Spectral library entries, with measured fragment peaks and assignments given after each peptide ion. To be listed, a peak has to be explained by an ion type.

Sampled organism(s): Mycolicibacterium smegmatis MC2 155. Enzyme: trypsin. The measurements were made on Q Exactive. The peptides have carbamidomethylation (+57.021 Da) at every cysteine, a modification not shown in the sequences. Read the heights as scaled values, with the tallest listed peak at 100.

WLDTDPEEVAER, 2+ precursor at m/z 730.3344
158.09	6	y1-NH3
159.09	63	imm. W
175.12	33	y1
272.18	100	a2
300.17	23	b2
342.13	9	int. DPE
356.14	9	int. PEE
455.21	6	int. PEEV
474.27	8	y4
603.31	11	y5
829.40	100	y7
944.43	8	y8
1045.48	12	y9
1160.51	34	y10
1273.59	8	y11
P(correct): 90%